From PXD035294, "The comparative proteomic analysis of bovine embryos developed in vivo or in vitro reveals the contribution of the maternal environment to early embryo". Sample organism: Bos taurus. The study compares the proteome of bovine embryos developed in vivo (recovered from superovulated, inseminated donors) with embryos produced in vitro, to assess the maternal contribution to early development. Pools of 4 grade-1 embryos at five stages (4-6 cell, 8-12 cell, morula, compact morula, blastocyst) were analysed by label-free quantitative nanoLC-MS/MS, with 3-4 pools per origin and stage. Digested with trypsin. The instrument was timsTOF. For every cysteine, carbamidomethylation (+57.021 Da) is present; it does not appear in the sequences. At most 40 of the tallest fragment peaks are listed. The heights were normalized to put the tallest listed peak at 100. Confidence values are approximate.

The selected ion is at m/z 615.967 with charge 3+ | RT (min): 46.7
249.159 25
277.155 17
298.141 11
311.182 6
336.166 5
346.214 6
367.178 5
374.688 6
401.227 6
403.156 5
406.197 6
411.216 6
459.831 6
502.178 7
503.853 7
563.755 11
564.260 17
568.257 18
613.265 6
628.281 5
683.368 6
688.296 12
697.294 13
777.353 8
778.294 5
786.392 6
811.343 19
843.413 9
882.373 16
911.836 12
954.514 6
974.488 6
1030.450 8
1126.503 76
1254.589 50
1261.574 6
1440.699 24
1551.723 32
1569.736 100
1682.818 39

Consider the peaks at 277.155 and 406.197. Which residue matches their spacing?
Difference 129.042, in line with glutamate (E) (residue mass 129.043).

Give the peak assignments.
1569.736 is y13, 1126.503 is y9, 1254.589 is y10, 1682.818 is y14, 1551.723 is y13-H2O, 249.159 is a2, 1440.699 is y12, 811.343 is y6, 568.257 is y4, 277.155 is b2, 882.373 is y7, 697.294 is y5, 563.755 is y9++, 502.178 is internal NEEE, 406.197 is b3

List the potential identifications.
YLESVKPFANEEEYK (very high)

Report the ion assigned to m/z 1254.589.
For m/z 1254.589, the assignment is y10: the last 10 residues (KPFANEEEYK), charge 1+.

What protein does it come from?
Peroxisomal carnitine O-octanoyltransferase (CROT, O19094), residues 35 to 49.

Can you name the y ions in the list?
y4, y5, y6, y7, y9, y10, y12, y13 and y14.